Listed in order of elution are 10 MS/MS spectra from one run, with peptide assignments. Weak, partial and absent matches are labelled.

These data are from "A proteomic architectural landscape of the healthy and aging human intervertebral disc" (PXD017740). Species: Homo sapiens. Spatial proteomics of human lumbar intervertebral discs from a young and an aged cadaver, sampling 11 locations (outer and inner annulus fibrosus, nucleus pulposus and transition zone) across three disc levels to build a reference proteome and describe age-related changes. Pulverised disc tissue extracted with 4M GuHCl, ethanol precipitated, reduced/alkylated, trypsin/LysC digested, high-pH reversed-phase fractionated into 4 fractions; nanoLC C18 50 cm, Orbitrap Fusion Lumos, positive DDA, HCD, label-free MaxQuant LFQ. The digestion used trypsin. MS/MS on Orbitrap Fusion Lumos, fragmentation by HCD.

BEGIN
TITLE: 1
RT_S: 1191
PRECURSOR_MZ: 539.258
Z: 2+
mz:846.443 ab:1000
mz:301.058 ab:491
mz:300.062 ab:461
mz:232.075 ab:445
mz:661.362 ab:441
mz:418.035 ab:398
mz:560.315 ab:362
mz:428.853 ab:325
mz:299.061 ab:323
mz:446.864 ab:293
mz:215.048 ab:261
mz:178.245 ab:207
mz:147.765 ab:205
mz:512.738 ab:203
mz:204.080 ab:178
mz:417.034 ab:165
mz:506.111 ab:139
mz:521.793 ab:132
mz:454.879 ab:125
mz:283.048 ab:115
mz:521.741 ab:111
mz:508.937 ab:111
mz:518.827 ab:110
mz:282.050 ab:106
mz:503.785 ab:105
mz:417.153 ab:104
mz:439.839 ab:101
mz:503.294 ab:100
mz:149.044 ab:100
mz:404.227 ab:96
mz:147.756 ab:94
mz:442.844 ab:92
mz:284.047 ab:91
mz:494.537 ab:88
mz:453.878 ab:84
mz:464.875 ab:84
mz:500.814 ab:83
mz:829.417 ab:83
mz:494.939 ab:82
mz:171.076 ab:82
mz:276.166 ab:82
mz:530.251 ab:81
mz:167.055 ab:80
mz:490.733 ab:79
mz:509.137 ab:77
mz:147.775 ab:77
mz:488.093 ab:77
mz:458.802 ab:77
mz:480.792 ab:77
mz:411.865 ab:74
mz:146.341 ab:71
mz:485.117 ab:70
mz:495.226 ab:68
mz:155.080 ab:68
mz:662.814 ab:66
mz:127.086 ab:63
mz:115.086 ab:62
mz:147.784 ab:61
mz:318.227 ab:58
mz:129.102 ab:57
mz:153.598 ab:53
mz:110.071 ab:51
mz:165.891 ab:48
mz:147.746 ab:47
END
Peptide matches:
- AC[+57.0215]GQTGVQTR [99%]
Peak assignments:
y2 276.17
y3 404.23
y4 503.29
y5 560.32
y6 661.36
y8 846.44
b2 232.08
b4 417.15
y8-NH3 829.42
y9-NH3(2+) 495.23
a2 204.08
precursor-H2O(2+) 530.25

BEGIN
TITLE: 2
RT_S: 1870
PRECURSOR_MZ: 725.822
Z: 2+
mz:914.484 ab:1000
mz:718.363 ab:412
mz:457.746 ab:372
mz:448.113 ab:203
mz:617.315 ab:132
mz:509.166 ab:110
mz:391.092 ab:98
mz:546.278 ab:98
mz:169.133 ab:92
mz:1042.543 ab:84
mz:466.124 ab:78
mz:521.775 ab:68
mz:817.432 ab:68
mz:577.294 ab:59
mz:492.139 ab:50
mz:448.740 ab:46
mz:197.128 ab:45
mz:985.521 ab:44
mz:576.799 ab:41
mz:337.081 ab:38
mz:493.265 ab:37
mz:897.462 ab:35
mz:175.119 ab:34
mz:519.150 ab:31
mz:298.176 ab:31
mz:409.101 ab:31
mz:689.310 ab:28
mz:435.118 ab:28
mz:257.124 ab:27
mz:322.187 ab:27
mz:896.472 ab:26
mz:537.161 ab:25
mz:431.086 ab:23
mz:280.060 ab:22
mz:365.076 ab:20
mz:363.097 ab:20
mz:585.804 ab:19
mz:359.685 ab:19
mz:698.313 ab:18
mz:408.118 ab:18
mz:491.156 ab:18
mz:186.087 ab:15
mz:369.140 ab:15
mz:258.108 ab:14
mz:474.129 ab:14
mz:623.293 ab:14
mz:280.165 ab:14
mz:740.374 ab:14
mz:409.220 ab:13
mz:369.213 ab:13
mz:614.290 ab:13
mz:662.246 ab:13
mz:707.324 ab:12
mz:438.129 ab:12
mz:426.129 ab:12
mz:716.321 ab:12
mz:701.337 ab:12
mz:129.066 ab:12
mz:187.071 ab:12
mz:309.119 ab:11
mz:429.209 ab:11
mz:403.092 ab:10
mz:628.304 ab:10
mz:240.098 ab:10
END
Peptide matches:
- EC[+47.9847]QGAPVTASHFR [90%]
Peak assignments:
y1 175.12
y2 322.19
y4 546.28
y5 617.32
y6 718.36
y6(2+) 359.69
y7 817.43
y7(2+) 409.22
y8 914.48
y8(2+) 457.75
y9 985.52
y9(2+) 493.27
y10 1042.54
y10(2+) 521.78
y11(2+) 585.80
b3 409.10
b4 466.12
b5 537.16
y6-NH3 701.34
y8-H2O 896.47
y8-NH3 897.46
y8-H2O(2+) 448.74
y11-H2O(2+) 576.80
y11-NH3(2+) 577.29
b3-H2O 391.09
b4-H2O 448.11
b5-H2O 519.15
a4 438.13
a5 509.17
int GA 129.07
int PV-CO 169.13
int QG 186.09
int PV 197.13
int QGA 257.12
int C[+47.9847]Q 280.06
int PVT-H2O 280.17
int PVT 298.18
int C[+47.9847]QG 337.08
int APVT 369.21
int C[+47.9847]QGA 408.12

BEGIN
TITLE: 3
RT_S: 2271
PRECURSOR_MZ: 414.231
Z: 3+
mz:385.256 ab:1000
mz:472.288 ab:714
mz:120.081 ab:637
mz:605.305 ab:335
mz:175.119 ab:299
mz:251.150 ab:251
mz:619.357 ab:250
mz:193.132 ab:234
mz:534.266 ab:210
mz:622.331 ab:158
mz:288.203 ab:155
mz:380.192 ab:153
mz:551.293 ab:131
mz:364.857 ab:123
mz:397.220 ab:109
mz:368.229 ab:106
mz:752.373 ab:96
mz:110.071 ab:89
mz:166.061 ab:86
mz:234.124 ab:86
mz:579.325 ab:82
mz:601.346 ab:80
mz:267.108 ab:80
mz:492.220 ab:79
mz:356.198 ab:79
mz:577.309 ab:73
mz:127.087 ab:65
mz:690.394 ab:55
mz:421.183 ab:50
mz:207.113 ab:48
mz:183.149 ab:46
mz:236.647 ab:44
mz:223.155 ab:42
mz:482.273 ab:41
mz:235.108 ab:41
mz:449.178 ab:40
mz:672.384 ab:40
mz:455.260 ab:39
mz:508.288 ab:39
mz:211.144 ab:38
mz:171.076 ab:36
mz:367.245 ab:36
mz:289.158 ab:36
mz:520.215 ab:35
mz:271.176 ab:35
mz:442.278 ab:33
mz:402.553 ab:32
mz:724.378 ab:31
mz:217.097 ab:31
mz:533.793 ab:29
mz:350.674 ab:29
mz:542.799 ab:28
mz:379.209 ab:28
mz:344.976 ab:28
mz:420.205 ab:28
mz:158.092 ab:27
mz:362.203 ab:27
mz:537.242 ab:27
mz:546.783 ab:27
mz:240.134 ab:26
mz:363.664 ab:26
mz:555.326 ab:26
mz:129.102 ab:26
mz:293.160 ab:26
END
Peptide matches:
- IHEK[+43.0058]AFSPLR [90%]
Peak assignments:
y1 175.12
y2 288.20
y3 385.26
y3(2+) 193.13
y4 472.29
y4(2+) 236.65
y5 619.36
y6 690.39
b2 251.15
b3 380.19
b4 551.29
b5 622.33
b9(2+) 533.79
y1-NH3 158.09
y2-NH3 271.18
y3-H2O 367.25
y3-NH3 368.23
y4-NH3 455.26
y5-H2O 601.35
y6-H2O 672.38
b4-NH3 534.27
b5-NH3 605.31
b6-NH3 752.37
b7-NH3(2+) 420.21
a2 223.16
int PL-CO 183.15
int FS-CO 207.11
int PL 211.14
int FS-H2O 217.10
int FS 235.11
int HE 267.11
imm(H) 110.07
imm(F) 120.08

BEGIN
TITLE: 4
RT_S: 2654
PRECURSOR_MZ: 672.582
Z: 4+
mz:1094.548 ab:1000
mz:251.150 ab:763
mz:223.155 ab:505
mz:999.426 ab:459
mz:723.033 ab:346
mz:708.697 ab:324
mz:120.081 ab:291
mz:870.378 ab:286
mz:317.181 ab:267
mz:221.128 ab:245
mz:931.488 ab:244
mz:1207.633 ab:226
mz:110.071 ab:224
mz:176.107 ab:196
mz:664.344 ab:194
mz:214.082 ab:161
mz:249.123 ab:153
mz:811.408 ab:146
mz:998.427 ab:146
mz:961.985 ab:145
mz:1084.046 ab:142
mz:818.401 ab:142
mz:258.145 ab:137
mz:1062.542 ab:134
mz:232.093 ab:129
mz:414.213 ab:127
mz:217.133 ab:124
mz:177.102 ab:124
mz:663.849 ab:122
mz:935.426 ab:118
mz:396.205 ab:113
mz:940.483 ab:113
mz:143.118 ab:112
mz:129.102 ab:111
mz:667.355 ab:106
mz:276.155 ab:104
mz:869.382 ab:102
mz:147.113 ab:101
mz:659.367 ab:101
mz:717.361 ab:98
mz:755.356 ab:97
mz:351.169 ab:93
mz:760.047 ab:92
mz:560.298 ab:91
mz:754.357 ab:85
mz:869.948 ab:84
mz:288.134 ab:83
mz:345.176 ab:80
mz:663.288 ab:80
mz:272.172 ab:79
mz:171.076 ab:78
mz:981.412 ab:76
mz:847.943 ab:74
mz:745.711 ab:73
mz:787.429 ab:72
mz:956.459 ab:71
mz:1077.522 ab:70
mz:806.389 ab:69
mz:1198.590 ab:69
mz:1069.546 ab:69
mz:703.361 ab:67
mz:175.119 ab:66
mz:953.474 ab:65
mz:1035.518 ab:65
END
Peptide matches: unidentified

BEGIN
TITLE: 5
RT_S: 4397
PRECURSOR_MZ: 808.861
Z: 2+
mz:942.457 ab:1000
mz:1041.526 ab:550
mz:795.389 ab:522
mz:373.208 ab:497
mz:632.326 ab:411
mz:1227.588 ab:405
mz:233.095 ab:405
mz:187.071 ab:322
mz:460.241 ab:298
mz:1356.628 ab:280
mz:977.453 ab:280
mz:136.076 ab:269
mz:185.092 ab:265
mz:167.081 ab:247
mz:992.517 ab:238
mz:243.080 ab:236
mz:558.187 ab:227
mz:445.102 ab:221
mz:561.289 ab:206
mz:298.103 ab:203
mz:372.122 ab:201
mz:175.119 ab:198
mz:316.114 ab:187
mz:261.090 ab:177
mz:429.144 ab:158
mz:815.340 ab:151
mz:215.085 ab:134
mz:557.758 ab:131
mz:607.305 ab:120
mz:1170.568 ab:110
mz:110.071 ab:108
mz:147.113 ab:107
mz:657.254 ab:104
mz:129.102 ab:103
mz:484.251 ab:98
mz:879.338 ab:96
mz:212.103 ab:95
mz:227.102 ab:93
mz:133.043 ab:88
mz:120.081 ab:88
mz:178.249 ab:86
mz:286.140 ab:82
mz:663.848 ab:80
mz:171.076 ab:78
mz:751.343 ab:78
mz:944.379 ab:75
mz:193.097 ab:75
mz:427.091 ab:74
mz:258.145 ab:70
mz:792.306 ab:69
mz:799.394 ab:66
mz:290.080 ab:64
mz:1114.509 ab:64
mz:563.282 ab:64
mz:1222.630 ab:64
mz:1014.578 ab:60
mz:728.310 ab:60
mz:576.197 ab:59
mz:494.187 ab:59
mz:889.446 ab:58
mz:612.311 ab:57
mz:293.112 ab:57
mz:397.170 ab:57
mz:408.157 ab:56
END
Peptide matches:
- EMEGEVFYATSPEK [99%]
Peak assignments:
y1 147.11
y3 373.21
y4 460.24
y5 561.29
y6 632.33
y7 795.39
y8 942.46
y9 1041.53
y10 1170.57
y11 1227.59
y12 1356.63
b2 261.09
b5 576.20
y1-H2O 129.10
y2-H2O 258.15
b2-H2O 243.08
b3-H2O 372.12
b4-H2O 429.14
b5-H2O 558.19
b6-H2O 657.25
a2 233.10
int SP-H2O 167.08
int SP 185.09
int EG 187.07
int PE 227.10
int GEV 286.14
int EGE-H2O 298.10
int EGE 316.11
imm(F) 120.08
imm(Y) 136.08

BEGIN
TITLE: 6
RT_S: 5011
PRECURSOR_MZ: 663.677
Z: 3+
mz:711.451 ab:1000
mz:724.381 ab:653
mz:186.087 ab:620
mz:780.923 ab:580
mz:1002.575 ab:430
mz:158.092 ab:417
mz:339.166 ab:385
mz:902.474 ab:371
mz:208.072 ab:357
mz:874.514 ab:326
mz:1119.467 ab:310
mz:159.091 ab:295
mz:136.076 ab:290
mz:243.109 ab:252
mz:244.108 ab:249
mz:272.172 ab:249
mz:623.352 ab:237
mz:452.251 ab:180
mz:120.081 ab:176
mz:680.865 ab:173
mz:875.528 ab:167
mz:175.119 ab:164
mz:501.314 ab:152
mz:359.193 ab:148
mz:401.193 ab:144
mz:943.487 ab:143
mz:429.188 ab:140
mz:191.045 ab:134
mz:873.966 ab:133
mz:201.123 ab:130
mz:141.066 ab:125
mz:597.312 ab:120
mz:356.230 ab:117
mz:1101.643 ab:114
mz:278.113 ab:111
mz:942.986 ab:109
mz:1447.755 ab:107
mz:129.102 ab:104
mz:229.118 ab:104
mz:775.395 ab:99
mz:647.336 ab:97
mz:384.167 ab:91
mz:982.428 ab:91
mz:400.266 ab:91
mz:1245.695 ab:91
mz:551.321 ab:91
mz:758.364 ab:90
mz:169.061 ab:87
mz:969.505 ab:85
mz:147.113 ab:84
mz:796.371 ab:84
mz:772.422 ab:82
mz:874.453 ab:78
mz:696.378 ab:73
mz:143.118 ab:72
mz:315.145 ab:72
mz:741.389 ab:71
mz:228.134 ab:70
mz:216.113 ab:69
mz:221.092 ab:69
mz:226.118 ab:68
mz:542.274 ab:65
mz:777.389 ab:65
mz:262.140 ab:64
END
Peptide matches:
- NAGWLSDGSVQYPITKPR [99%]
Peak assignments:
y1 175.12
y2 272.17
y3 400.27
y4 501.31
y6 711.45
y6(2+) 356.23
y7 874.51
y8 1002.58
y9 1101.64
y9(2+) 551.32
y11 1245.70
y11(2+) 623.35
y12(2+) 680.87
y13 1447.76
y13(2+) 724.38
y14(2+) 780.92
y15(2+) 873.97
y16(2+) 902.47
b2 186.09
b3 243.11
b4 429.19
b5 542.27
b2-NH3 169.06
a2 158.09
a4 401.19
int LS 201.12
int GW-CO 216.11
int VQ 228.13
int GW 244.11
int AGW 315.15
imm(Y) 136.08
imm(W) 159.09

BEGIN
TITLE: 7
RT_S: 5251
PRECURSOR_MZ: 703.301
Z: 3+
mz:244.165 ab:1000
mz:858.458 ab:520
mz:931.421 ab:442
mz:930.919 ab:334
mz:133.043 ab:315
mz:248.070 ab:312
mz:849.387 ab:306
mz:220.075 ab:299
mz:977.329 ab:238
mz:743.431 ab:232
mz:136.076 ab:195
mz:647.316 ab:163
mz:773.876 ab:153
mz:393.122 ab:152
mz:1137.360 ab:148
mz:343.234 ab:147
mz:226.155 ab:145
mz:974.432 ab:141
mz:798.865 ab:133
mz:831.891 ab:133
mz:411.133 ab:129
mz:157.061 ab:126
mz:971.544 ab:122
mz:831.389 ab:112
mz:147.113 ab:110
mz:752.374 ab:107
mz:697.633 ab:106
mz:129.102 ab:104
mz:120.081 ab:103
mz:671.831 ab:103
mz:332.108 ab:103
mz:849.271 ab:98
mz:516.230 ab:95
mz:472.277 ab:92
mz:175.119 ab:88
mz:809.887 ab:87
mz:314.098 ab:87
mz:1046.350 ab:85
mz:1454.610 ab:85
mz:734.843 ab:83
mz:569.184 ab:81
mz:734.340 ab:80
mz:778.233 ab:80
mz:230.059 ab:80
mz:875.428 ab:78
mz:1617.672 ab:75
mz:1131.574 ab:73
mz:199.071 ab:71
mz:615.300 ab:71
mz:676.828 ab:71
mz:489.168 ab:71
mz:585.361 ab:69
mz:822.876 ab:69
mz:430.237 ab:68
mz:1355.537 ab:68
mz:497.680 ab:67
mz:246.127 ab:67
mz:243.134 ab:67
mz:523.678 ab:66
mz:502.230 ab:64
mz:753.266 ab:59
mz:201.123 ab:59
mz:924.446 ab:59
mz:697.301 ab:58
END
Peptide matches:
- C[+57.0215]SYTEDAQC[+57.0215]IDGTIEVPK with a sodium ion in place of a proton (+21.982 Da) (unlocalised) [90%]
Peak assignments:
y1 147.11
y2 244.17
y3 343.23
y4 472.28
y5 585.36
y7 743.43
y8 858.46
y9 971.54
y10 1131.57
y13(2+) 734.34
y14(2+) 798.87
y15(2+) 849.39
y16(2+) 930.92
y17(2+) 974.43
b2 248.07
b3 411.13
b6 778.23
b7 849.27
b8 977.33
b9 1137.36
y1-H2O 129.10
y2-H2O 226.16
b2-H2O 230.06
b3-H2O 393.12
a1 133.04
a2 220.08
precursor-H2O(3+) 697.30
precursor-NH3(3+) 697.63
int IE 243.13
imm(Y) 136.08
y13(2+)+i 734.84
y16(2+)+i 931.42

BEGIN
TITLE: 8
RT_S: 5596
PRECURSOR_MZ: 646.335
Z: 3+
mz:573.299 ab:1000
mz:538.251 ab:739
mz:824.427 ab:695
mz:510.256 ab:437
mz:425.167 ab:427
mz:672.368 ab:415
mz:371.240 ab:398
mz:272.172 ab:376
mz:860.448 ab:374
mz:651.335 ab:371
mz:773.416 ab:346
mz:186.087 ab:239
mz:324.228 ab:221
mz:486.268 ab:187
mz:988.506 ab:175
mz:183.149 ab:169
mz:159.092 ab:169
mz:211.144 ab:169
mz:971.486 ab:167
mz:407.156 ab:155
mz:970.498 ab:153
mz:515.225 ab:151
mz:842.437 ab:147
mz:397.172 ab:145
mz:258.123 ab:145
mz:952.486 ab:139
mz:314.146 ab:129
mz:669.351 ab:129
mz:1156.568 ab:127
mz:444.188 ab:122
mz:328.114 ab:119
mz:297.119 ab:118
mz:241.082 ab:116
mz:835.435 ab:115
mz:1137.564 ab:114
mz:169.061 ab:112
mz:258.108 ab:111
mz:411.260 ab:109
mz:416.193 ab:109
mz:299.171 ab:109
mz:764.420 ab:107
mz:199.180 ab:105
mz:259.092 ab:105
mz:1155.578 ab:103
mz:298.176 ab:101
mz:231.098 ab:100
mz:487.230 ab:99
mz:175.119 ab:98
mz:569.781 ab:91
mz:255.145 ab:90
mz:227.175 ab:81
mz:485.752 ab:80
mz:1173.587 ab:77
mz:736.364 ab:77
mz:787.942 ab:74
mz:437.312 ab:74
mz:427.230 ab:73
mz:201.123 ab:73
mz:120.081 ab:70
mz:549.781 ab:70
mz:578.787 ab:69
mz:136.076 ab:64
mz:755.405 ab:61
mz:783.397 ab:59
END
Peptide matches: unidentified

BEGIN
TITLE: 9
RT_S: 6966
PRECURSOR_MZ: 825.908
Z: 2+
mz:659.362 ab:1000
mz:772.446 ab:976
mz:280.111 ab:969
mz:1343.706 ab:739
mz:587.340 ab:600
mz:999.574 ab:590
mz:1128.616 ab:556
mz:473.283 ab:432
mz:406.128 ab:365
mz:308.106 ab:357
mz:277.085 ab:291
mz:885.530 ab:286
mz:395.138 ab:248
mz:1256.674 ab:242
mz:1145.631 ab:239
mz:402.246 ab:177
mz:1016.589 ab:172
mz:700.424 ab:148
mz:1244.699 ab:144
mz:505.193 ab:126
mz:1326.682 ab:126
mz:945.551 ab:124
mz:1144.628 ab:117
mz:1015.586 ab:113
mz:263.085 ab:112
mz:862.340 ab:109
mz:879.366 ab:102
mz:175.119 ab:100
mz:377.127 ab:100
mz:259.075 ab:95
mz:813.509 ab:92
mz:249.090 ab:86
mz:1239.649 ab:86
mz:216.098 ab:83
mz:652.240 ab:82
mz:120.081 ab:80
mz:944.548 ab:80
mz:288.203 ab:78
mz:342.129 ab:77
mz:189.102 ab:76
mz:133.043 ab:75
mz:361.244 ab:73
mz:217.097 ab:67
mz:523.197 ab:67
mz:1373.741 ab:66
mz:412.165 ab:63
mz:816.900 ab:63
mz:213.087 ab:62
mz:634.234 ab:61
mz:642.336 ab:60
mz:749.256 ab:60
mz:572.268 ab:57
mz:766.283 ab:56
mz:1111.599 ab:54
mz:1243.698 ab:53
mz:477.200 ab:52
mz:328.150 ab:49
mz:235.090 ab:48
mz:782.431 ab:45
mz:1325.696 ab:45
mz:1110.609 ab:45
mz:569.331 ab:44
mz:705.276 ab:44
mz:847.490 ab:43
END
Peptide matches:
- C[+57.0215]FSQENIIWANLR [99%]
Peak assignments:
y1 175.12
y2 288.20
y3 402.25
y4 473.28
y5 659.36
y6 772.45
y7 885.53
y8 999.57
y9 1128.62
y10 1256.67
y11 1343.71
b2 308.11
b3 395.14
b4 523.20
b5 652.24
b6 766.28
b7 879.37
y5-NH3 642.34
y9-H2O 1110.61
y9-NH3 1111.60
y10-NH3 1239.65
y11-H2O 1325.70
y11-NH3 1326.68
b3-H2O 377.13
b5-H2O 634.23
b6-NH3 749.26
b7-NH3 862.34
a1 133.04
a2 280.11
precursor-H2O(2+) 816.90
int SQ 216.10
imm(F) 120.08

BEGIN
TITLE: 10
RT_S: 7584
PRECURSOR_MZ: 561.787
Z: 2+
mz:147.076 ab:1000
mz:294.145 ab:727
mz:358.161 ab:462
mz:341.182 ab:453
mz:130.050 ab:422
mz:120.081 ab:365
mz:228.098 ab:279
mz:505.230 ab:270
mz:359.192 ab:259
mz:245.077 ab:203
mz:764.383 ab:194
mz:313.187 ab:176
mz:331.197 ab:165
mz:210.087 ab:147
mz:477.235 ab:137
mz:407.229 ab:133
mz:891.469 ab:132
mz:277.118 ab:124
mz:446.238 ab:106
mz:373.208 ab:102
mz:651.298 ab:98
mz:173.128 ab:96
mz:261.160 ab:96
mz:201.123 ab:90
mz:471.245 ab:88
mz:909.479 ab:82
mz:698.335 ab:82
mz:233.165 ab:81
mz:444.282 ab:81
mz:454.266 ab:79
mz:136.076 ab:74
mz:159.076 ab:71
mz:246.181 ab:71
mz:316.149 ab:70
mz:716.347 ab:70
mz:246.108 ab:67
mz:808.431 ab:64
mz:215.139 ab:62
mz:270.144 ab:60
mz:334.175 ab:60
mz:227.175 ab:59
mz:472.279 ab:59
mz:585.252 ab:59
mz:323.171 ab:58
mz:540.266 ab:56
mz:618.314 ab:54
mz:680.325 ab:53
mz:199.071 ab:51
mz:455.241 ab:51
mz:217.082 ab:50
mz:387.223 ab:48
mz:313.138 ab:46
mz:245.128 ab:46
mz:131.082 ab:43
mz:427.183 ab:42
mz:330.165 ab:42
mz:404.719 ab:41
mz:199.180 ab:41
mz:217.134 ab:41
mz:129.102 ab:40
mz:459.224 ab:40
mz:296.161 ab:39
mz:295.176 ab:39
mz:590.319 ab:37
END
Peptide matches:
- ASSIIDELFQ [99%]
Peak assignments:
y1 147.08
y2 294.15
y3 407.23
y5 651.30
y6 764.38
b2 159.08
b3 246.11
b4 359.19
b5 472.28
b7 716.35
y1-NH3 130.05
y2-NH3 277.12
b3-H2O 228.10
b4-H2O 341.18
b5-H2O 454.27
b7-H2O 698.34
a2 131.08
a4 331.20
a5 444.28
int SI-CO 173.13
int II-CO 199.18
int SI 201.12
int DE-CO 217.08
int II 227.18
int LF-CO 233.17
int DE 245.08
int LF 261.16
int IDE 358.16
int IIDE 471.25
int DELF 505.23
imm(F) 120.08